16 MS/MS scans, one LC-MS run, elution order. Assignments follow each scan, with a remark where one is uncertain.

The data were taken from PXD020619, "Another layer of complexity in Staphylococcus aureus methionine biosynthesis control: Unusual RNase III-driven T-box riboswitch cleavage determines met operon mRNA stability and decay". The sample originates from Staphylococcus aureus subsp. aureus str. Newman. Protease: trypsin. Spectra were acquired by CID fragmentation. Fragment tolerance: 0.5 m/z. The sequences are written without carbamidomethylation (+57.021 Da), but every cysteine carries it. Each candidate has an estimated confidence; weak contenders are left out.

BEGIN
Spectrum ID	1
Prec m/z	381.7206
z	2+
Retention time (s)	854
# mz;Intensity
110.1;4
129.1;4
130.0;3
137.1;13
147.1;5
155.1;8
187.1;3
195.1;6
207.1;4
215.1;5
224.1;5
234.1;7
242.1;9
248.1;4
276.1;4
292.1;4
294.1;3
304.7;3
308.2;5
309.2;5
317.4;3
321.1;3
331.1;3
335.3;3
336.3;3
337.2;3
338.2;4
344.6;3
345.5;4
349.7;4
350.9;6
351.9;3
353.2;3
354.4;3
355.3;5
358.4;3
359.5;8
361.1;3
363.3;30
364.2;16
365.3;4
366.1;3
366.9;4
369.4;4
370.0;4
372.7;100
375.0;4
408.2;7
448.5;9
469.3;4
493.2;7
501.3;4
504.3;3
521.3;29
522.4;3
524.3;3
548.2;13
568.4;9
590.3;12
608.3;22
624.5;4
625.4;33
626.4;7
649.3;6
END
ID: HGVNISK(+8.01)
ID confidence: confident, 99%
PTMs: a heavy SILAC label on K7; Molecular formula: C26[13C]6H55N9[15N]2O10; Explained intensity: 54%; Bonds covered: 6 of 6
Matched peaks: 137.1: y1-H2O | 155.1: y1 | 195.1: b2 | 224.1: y2-H2O | 242.1: y2 | 276.1: b3-H2O | 294.1: b3 | 338.2: y3-NH3 | 372.7: precursor-H2O^2 | 408.2: b4 | 469.3: y4 | 504.3: b5-NH3 | 521.3: b5 | 522.4: b5+i | 568.4: y5 | 590.3: b6-H2O | 608.3: b6 | 625.4: y6 | 626.4: y6+i

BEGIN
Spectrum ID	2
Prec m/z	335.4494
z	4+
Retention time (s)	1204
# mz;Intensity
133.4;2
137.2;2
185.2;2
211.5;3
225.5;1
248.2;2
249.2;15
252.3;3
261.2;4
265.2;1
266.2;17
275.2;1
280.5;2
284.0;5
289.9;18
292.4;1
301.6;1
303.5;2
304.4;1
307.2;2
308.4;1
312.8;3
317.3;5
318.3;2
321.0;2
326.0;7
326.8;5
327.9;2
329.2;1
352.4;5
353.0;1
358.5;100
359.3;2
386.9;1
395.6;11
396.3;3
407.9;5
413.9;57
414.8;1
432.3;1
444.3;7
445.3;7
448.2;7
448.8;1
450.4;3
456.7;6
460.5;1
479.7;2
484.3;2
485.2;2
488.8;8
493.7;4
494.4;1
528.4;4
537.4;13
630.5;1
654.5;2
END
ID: VR(+10.01)PSVK(+8.01)PICEK(+8.01)
ID confidence: confident, 99%
PTMs: a heavy SILAC label on R2, a heavy SILAC label on K6 and a heavy SILAC label on K11; Molecular formula: C39[13C]18H101N9[15N]8O16S; Explained intensity: 58%; Bonds covered: 6 of 10
Matched peaks: 248.2: b2-H2O | 249.2: b2-NH3 | 358.5: y9^3 | 395.6: y6^2 or b10^3 | 413.9: y10^3 | 444.3: y3 | 450.4: b4 | 488.8: y8^2 | 537.4: y9^2 | 654.5: y5

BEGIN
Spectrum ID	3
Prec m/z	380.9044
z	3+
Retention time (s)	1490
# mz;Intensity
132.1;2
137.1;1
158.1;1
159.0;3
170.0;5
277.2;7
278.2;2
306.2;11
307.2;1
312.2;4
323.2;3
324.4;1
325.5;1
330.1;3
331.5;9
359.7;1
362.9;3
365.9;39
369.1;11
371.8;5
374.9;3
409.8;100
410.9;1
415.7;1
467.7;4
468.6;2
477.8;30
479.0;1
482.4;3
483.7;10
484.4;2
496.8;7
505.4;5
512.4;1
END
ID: WK(+8.01)GIR(+10.01)PTVR(+10.01)
ID confidence: confident, 99%
PTMs: a heavy SILAC label on K2, a heavy SILAC label on R5 and a heavy SILAC label on R9; Molecular formula: C33[13C]18H85N7[15N]10O11; Explained intensity: 52%; Bonds covered: 3 of 8
Matched peaks: 306.2: b2-NH3 | 323.2: b2 | 409.8: y7^2 | 477.8: y8^2 | 482.4: y4

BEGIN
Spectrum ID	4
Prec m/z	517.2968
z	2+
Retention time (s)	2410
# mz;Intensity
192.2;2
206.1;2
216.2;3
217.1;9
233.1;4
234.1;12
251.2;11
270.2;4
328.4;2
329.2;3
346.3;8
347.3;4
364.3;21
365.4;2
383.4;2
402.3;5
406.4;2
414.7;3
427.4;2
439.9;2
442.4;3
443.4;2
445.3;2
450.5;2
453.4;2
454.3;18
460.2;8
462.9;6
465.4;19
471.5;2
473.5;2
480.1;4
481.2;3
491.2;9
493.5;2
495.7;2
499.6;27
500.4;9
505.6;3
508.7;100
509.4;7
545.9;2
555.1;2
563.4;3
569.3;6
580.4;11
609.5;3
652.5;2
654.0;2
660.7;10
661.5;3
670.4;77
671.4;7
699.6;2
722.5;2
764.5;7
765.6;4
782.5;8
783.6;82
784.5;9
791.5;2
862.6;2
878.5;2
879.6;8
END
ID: NK(+8.01)ITDAIDK(+8.01)
ID confidence: confident, 99%
PTMs: a heavy SILAC label on K2 and a heavy SILAC label on K9; Molecular formula: C31[13C]12H76N8[15N]4O16; Explained intensity: 71%; Bonds covered: 7 of 8
Matched peaks: 234.1: b2-NH3 | 251.2: b2 | 270.2: y2 | 346.3: b3-H2O | 364.3: b3 | 454.3: y4 | 460.2: y8^2 | 465.4: b4 | 508.7: precursor-H2O^2 | 563.4: b5-NH3 | 569.3: y5 | 580.4: b5 | 670.4: y6 | 671.4: y6+i | 764.5: b7 | 765.6: b7+i | 783.6: y7 | 784.5: y7+i | 862.6: b8-NH3 | 879.6: b8

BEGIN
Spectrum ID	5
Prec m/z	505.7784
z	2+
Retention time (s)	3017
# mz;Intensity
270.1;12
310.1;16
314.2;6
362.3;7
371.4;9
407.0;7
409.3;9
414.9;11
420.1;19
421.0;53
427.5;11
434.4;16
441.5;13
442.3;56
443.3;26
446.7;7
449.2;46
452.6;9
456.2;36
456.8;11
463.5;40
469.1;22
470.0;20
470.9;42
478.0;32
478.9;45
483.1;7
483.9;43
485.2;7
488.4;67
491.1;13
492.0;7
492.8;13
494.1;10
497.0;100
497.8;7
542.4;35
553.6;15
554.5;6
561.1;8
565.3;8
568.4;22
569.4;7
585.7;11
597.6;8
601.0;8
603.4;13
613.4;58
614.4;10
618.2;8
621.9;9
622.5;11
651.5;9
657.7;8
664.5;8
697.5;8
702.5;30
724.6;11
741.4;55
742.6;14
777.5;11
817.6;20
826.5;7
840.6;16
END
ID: GLVQAVEER(+10.01)
ID confidence: confident, 99%
PTMs: a heavy SILAC label on R9; Molecular formula: C36[13C]6H73N9[15N]4O15; Explained intensity: 33%; Bonds covered: 7 of 8
Matched peaks: 314.2: y2 | 371.4: y6^2 | 421.0: y7^2 | 443.3: y3 | 497.0: precursor-H2O^2 | 542.4: y4 | 568.4: b6 | 569.4: b6+i | 613.4: y5 | 614.4: y5+i | 697.5: b7 | 741.4: y6 | 742.6: y6+i | 826.5: b8 | 840.6: y7

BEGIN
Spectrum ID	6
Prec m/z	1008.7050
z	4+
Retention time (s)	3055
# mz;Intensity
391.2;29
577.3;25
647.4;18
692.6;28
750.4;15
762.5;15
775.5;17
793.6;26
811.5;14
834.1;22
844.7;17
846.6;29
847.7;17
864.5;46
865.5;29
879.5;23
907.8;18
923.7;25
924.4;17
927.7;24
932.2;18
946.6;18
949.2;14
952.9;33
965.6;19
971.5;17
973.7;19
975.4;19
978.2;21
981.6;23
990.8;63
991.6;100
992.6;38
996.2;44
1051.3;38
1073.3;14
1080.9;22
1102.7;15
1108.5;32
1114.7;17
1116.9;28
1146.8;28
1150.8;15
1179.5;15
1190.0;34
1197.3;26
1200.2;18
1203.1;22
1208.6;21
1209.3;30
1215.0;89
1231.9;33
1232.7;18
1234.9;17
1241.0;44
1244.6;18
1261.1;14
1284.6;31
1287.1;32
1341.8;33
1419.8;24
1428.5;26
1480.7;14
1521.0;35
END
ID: KSGSTGFGTSVNTSSNATSKDESFTSNSSNAQATDSVSER selected as M+1
ID confidence: doubtful, 25%
Alternatives: KSGSTGFGTSVN(+0.98)TSSNATSKDESFTSNSSNAQATDSVSER - doubtful, 15%; KSGSTGFGTSVNTSSN(+0.98)ATSKDESFTSNSSNAQATDSVSER - doubtful, 15%
Matched peaks for the first candidate: 391.2: y3 | 577.3: y5 | 647.4: b7-H2O | 775.5: y7-H2O | 793.6: y7 or b24^3 | 864.5: y8 | 865.5: y8+i | 907.8: y26^3 | 981.6: a11 | 991.6: b11-H2O | 992.6: y9

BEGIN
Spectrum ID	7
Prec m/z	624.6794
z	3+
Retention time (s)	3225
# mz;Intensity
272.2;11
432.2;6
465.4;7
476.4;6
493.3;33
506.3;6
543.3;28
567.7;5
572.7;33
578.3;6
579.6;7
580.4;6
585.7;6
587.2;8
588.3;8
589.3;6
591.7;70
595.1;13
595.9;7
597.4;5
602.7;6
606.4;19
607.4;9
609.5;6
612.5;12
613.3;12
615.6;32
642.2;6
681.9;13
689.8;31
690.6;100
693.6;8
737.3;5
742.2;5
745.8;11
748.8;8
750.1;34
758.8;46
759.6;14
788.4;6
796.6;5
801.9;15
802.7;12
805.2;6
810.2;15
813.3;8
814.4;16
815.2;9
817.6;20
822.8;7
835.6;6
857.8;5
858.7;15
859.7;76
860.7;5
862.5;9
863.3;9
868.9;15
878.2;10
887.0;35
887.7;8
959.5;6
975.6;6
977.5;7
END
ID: VGAQHPQYVVR(+10.01)PFIDK(+8.01)
ID confidence: confident, 99%
PTMs: a heavy SILAC label on R11 and a heavy SILAC label on K16; Molecular formula: C74[13C]12H132N18[15N]6O22; Explained intensity: 45%; Bonds covered: 8 of 15
Matched peaks: 493.3: b5 | 572.7: y14^3 | 591.7: y15^3 | 642.2: y10^2 | 690.6: y11^2 | 745.8: b13^2 | 758.8: y12^2 | 801.9: b14^2 | 858.7: y14^2 | 859.7: b15^2 | 887.0: y15^2

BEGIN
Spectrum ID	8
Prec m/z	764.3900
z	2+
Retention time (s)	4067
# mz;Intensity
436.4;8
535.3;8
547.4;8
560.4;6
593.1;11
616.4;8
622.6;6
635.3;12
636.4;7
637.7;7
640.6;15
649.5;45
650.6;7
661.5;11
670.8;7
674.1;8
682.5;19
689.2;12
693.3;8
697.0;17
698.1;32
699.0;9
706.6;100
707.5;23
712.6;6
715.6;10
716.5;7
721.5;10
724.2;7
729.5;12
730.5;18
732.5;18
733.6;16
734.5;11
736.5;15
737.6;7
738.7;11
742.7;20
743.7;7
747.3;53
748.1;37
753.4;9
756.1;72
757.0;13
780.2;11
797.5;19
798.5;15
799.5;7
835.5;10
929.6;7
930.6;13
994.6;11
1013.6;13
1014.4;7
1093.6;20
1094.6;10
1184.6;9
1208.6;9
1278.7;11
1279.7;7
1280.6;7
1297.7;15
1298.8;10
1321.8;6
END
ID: unknown

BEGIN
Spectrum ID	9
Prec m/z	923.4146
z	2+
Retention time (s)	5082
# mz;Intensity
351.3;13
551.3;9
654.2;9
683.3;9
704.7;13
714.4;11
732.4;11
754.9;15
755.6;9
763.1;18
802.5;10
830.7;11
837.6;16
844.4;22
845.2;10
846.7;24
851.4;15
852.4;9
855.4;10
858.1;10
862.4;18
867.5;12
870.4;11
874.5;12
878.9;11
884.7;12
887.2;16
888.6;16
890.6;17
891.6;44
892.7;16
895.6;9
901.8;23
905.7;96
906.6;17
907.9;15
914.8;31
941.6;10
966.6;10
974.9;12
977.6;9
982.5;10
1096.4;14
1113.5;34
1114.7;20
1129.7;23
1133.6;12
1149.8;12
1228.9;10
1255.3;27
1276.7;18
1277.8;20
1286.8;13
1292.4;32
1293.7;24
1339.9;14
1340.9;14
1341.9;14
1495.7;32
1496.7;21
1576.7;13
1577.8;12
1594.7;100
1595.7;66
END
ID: GTYTM(+15.99)YFDHYAEVPK(+8.01)
ID confidence: confident, 99%
PTMs: oxidation on M5 and a heavy SILAC label on K15; Molecular formula: C79[13C]6H116N16[15N]2O26S; Explained intensity: 39%; Bonds covered: 10 of 14
Matched peaks: 351.3: y3 | 551.3: y5 | 714.4: y6 | 763.1: y12^2 | 844.4: y13^2 | 851.4: y7 | 852.4: y7+i | 862.4: b7-H2O | 914.8: precursor-H2O^2 | 966.6: y8 | 1113.5: y9 | 1114.7: y9+i | 1276.7: y10 | 1495.7: b12 | 1496.7: b12+i | 1576.7: b13-H2O | 1577.8: b13-H2O+i | 1594.7: b13 | 1595.7: b13+i

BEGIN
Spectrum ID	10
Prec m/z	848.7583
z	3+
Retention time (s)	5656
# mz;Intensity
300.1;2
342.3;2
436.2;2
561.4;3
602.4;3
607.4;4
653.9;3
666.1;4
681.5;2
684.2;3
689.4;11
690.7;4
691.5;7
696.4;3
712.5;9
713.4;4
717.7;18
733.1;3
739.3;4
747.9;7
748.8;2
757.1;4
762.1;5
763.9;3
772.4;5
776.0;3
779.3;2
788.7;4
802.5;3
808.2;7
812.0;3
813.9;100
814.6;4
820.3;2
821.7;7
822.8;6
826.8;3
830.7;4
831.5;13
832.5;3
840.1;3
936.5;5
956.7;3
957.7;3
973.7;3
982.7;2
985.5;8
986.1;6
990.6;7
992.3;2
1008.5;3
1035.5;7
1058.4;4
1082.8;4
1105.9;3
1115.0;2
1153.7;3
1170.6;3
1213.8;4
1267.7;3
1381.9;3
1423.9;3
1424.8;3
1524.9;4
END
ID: LTGDIVIESDTFGTIVGFENHGGR(+10.01)
ID confidence: doubtful, 35%
Matched peaks: 436.2: y4 | 712.5: b7 | 713.4: b7+i | 831.5: b16^2 | 973.7: y18^2

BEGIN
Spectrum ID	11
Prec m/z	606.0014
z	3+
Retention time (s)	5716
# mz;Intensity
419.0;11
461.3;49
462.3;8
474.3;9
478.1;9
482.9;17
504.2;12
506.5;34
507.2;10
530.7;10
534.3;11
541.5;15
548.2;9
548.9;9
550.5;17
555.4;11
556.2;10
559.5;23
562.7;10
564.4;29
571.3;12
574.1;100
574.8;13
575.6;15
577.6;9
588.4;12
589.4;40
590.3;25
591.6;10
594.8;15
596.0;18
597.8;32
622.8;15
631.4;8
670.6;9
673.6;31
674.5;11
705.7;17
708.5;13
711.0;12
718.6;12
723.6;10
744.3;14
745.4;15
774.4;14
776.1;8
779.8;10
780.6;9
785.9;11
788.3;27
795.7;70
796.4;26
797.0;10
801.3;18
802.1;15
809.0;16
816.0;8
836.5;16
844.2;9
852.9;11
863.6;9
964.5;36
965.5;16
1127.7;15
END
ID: FEGVTK(+8.01)IGDGDVEK(+8.01)VAK(+8.01)
ID confidence: fairly confident, 85%
PTMs: a heavy SILAC label on K6, a heavy SILAC label on K14 and a heavy SILAC label on K17; Molecular formula: C61[13C]18H130N14[15N]6O27; Explained intensity: 27%; Bonds covered: 6 of 16
Matched peaks: 461.3: y4 | 462.3: y4+i | 506.5: b10^2 | 534.3: b5 | 564.4: b11^2 | 574.1: y11^2 | 795.7: b15^2

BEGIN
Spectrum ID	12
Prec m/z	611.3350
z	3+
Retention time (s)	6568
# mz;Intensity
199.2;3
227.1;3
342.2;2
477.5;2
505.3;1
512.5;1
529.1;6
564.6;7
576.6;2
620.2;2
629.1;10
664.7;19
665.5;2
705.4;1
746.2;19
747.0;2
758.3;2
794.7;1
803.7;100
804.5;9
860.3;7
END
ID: ILDIEDDVTR(+10.01)QNAIAK(+8.01)
ID confidence: leaning, 80%
Matched peaks: 199.2: a2 | 227.1: b2 | 342.2: b3 | 746.2: y13^2 | 803.7: y14^2 | 860.3: y15^2

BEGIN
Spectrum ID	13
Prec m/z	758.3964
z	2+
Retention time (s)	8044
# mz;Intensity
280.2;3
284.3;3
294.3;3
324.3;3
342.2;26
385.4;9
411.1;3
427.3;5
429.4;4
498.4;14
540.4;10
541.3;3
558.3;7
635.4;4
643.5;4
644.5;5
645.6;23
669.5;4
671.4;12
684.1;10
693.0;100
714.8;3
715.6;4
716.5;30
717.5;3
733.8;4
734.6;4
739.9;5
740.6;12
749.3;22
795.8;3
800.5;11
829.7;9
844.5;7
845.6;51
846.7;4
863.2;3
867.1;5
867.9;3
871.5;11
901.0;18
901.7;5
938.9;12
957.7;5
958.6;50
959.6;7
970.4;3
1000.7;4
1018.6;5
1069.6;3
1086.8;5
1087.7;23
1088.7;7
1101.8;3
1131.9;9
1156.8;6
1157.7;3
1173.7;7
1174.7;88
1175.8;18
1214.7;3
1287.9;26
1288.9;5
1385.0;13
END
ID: MPISELEAFLTEK(+8.01)
ID confidence: confident, 99%
PTMs: a heavy SILAC label on K13; Molecular formula: C62[13C]6H110N12[15N]2O22S; Explained intensity: 80%; Bonds covered: 11 of 12
Matched peaks: 284.3: y2 | 324.3: b3-H2O | 342.2: b3 | 385.4: y3 | 429.4: b4 | 498.4: y4 | 540.4: b5-H2O | 558.3: b5 | 643.5: a6 | 644.5: y11^2 | 645.6: y5 | 671.4: b6 | 684.1: y12-H2O^2 | 693.0: y12^2 | 716.5: y6 | 717.5: y6+i | 749.3: precursor-H2O^2 | 800.5: b7 | 845.6: y7 | 846.7: y7+i | 871.5: b8 | 958.6: y8 | 959.6: y8+i | 1000.7: b9-H2O | 1018.6: b9 | 1069.6: y9-H2O | 1087.7: y9 | 1088.7: y9+i | 1156.8: y10-H2O | 1174.7: y10 | 1175.8: y10+i | 1214.7: b11-H2O | 1287.9: y11 | 1288.9: y11+i | 1385.0: y12

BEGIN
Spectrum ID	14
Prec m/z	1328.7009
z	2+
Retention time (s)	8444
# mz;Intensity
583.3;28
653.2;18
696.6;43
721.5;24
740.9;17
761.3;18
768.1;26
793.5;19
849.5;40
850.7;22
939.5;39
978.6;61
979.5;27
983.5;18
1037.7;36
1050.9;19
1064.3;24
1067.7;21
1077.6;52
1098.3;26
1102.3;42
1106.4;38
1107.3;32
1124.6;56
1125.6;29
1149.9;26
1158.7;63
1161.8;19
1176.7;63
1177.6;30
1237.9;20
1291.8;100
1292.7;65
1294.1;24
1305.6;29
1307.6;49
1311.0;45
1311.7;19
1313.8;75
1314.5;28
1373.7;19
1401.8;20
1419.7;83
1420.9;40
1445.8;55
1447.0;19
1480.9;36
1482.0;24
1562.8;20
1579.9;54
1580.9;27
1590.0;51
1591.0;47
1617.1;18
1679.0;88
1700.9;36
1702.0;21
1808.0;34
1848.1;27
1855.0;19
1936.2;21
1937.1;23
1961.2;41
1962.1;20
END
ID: (+26.02)-SNILELNEQGIKDVVEQQFEVAK
ID confidence: fairly confident, 85%
PTMs: an acetaldehyde adduct on the N-terminus; Explained intensity: 68%; Bonds covered: 14 of 22
Matched peaks: 583.3: b5 | 696.6: b6 | 721.5: y6 | 740.9: b13^2 | 793.5: b7-NH3 | 849.5: y7 | 939.5: b8 | 978.6: y8 | 979.5: y8+i | 1037.7: y18^2 | 1067.7: b9 | 1077.6: y9 | 1102.3: y19^2 | 1106.4: b19^2 | 1124.6: b10 | 1125.6: b10+i | 1149.9: y20-H2O^2 | 1158.7: y20^2 or y10-H2O | 1176.7: y10 | 1177.6: y10+i | 1291.8: y11 | 1292.7: y11+i | 1401.8: y12-H2O | 1419.7: y12 | 1420.9: y12+i | 1480.9: b13 | 1482.0: b13+i | 1562.8: b14-NH3 | 1579.9: b14 | 1580.9: b14+i | 1590.0: y14 | 1591.0: y14+i | 1679.0: b15 | 1808.0: b16 | 1936.2: b17 | 1937.1: b17+i | 1961.2: y17 | 1962.1: y17+i

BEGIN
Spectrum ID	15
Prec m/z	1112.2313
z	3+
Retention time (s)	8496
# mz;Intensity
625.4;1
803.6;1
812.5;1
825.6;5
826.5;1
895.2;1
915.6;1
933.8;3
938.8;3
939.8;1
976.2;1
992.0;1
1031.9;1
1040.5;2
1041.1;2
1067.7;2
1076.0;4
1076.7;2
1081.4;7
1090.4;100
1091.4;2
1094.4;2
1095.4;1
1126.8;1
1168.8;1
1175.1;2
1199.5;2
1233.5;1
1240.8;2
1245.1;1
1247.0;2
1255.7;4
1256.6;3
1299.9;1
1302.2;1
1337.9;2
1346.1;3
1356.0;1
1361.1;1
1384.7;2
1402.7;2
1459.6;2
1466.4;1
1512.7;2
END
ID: NDGMNISDTLIK(+8.01)DSPLDIESTEISINNLVR(+10.01)
ID confidence: fairly confident, 90%
PTMs: a heavy SILAC label on K12 and a heavy SILAC label on R30; Molecular formula: C127[13C]12H234N32[15N]6O53S; Explained intensity: 14%; Bonds covered: 6 of 29
Matched peaks: 825.6: y7 | 826.5: y7+i | 938.8: y8 | 939.8: y8+i | 1081.4: y19^2 | 1346.1: y24^2 | 1384.7: y12 | 1459.6: y26^2

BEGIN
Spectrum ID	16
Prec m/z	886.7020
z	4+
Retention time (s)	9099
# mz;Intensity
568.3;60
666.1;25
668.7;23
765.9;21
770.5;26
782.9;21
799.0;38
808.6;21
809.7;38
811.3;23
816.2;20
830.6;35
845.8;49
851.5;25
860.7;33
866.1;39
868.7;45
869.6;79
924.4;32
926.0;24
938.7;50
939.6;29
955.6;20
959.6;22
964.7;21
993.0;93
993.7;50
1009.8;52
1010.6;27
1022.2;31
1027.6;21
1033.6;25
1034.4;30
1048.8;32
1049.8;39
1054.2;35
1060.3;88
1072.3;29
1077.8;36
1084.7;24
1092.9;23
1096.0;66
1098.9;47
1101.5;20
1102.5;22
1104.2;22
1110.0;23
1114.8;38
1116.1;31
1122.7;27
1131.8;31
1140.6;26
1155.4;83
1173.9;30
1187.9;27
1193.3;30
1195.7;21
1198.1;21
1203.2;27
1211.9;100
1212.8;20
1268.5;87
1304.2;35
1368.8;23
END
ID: AQQFINEEVQSVEDAIK(+8.01)GAQDIIAEQISDNPK(+8.01)
ID confidence: tentative, 40%
Matched peaks: 568.3: y5 | 809.7: y7 | 938.7: y8 | 939.6: y8+i | 1009.8: y9 | 1010.6: y9+i | 1033.6: b19^2 | 1116.1: y30^3 | 1122.7: y10 | 1155.4: b21^2 | 1187.9: b10 | 1211.9: b22^2 | 1268.5: b23^2 | 1304.2: b24^2